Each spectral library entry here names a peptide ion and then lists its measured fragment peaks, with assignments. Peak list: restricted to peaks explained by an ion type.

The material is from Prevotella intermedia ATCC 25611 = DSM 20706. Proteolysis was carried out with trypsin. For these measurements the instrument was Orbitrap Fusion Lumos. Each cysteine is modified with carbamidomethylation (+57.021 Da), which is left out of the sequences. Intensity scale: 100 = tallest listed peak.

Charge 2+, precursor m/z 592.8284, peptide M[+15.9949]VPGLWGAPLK
[86.096,5] "imm(L/I)"
[127.087,4] "int(PG-CO)"
[129.102,4] "y_1-H2O"
[130.086,2] "y_1-NH3"
[147.113,7] "y_1"
[155.081,6] "int(PG)"
[219.116,100] "a_2"
[247.111,16] "b_2"
[268.166,5] "int(PGL)"
[357.250,17] "y_3"
[428.287,4] "y_4"
[454.245,3] "int(PGLW)"
[469.777,13] "y_9^2"
[470.278,16] "y_9^2 13C"
[485.309,9] "y_5"
[511.266,4] "int(PGLWG)"
[582.304,15] "int(PGLWGA)"
[671.389,9] "y_6"
[784.471,5] "y_7"
[841.493,9] "y_8"
[938.546,58] "y_9"
[939.549,58] "y_9 13C"
Assignment confidence: very high

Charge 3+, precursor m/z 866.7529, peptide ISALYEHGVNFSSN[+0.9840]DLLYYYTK
[110.071,20] "imm(H)"
[120.081,72] "imm(F)"
[129.102,31] "y_1-H2O"
[136.076,60] "imm(Y)"
[147.113,30] "y_1"
[173.128,38] "a_2"
[183.113,42] "b_2-H2O"
[201.124,46] "b_2"
[248.161,54] "y_2"
[254.150,55] "b_3-H2O"
[272.161,33] "b_3"
[299.139,26] "int(YY-CO)"
[327.134,23] "int(YY)"
[408.199,15] "int(HGVN)"
[411.224,74] "y_3"
[574.288,75] "y_4"
[737.352,100] "y_5"
[850.434,40] "y_6"
[871.429,19] "b_8"
[963.517,38] "y_7"
[970.498,23] "b_9"
[1078.545,29] "y_8"
[1084.542,46] "b_10"
[1193.573,28] "y_9"
[1231.609,21] "b_11"
[1280.607,42] "y_10"
[1367.639,21] "y_11"
Assignment confidence: very high

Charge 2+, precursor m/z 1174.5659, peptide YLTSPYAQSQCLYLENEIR
[136.076,39] "imm(Y)"
[175.119,17] "y_1"
[185.092,5] "int(SP)"
[233.129,32] "int(PY-CO)"
[249.160,46] "a_2"
[261.124,30] "int(PY)"
[277.155,39] "b_2"
[288.204,23] "y_2"
[332.161,26] "int(PYA)"
[348.156,11] "int(SPY)"
[360.193,18] "b_3-H2O"
[378.203,14] "b_3"
[417.246,8] "y_3"
[419.194,8] "int(SPYA)"
[447.225,12] "b_4-H2O"
[460.220,18] "int(PYAQ)"
[531.290,35] "y_4"
[547.253,9] "int(PYAQS)"
[660.333,32] "y_5"
[773.417,48] "y_6"
[933.942,6] "y_15-NH3^2"
[936.481,49] "y_7"
[942.454,19] "y_15^2"
[1049.565,26] "y_8"
[1209.596,50] "y_9"
[1320.630,9] "y_10-NH3"
[1337.654,36] "y_10"
[1407.668,7] "y_11-NH3"
[1424.686,100] "y_11"
[1534.731,6] "y_12-H2O"
[1535.722,23] "y_12-NH3"
[1552.744,56] "y_12"
[1623.781,50] "y_13"
[1786.844,14] "y_14"
[1866.874,6] "y_15-NH3"
[1883.897,50] "y_15"
[1970.932,8] "y_16"
Assignment confidence: very high

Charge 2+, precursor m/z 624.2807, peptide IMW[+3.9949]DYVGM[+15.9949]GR
[104.053,12] "imm(M)"
[136.076,28] "imm(Y)"
[217.137,100] "a_2"
[245.132,29] "b_2"
[322.122,13] "int(MW[+3.9949])"
[372.199,23] "y_4-CH4SO"
[436.198,50] "y_4"
[471.269,17] "y_5-CH4SO"
[535.267,37] "y_5"
[634.333,31] "y_6-CH4SO"
[698.331,44] "y_6"
[749.361,42] "y_7-CH4SO"
[813.359,68] "y_7"
[939.434,72] "y_8-CH4SO"
[1003.433,64] "y_8"
[1070.475,14] "y_9-CH4SO"
[1134.476,16] "y_9"
Assignment confidence: high